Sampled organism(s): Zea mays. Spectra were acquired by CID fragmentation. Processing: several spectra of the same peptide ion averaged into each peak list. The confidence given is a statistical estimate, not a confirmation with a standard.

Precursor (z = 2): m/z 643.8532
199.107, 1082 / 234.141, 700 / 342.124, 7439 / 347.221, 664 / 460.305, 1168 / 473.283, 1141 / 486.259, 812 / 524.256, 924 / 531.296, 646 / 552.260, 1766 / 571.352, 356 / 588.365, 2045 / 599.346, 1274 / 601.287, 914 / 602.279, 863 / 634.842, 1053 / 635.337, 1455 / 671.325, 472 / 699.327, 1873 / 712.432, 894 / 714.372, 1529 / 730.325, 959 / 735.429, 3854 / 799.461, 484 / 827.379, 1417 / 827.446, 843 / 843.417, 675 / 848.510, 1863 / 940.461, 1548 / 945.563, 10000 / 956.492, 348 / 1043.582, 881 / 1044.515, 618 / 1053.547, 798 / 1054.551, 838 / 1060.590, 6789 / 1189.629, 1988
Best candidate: PEDPLFQLLSK [0.99]
Formula: C60H95N13O18
Backbone bonds with an ion: 9 of 10
Peak labels: 234.141 is y2+; 347.221 is y3+; 460.305 is y4+; 588.365 is y5+; 735.429 is y6+; 848.510 is y7+; 945.563 is y8+; 473.283 is y8++; 1060.590 is y9+; 1189.629 is y10+; 342.124 is b3+; 552.260 is b5+; 699.327 is b6+; 827.379 is b7+; 940.461 is b8+; 1053.547 is b9+; 199.107 is a2+; 524.256 is a5+; 671.325 is a6+; 634.842 is p-H2O++; 635.337 is p-NH3++; 486.259 is PLFQ internal; 599.346 is PLFQL internal; 712.432 is PLFQLL internal; 1054.551 is b9+ M+1